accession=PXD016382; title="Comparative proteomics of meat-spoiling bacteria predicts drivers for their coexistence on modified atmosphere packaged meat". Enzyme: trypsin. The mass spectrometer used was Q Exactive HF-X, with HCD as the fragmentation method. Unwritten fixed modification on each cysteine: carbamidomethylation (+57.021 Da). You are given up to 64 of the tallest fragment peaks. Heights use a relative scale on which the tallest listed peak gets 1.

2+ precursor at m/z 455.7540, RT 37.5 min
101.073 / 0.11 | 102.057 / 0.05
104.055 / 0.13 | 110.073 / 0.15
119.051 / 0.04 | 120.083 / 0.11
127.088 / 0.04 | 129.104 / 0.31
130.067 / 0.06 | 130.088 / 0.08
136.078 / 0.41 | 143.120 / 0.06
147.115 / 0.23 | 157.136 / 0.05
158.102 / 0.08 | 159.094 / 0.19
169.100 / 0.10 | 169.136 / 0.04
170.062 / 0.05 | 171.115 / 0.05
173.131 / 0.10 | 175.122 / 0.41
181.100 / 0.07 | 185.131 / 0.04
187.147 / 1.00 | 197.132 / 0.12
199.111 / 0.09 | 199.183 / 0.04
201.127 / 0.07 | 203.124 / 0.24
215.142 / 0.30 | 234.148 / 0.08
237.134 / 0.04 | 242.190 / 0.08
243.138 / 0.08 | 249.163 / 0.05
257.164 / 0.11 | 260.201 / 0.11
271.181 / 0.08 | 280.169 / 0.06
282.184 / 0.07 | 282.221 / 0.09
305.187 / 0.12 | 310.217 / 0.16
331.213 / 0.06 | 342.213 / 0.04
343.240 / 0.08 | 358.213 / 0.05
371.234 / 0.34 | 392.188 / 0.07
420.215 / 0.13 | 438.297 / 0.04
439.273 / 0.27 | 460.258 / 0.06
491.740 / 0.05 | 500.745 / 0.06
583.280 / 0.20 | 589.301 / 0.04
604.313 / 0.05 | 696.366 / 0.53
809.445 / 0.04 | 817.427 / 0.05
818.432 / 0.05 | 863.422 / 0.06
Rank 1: TILYDASK, tentative, 50%; else TLLYDASK, tentative, 50%
Leucine and isoleucine cannot be told apart here.
Observed mass: 909.493 Da
Peak labels, assuming the first: y1-H2O 129.104, y1-NH3 130.088, Imm-Y 136.078, y1 147.115, a2 187.147, b2-H2O 197.132, b2 215.142, y2 234.148, y3 305.187, b3-H2O 310.217, internal LYD 392.188, y4 420.215, y5 583.280, y6 696.366, y7 809.445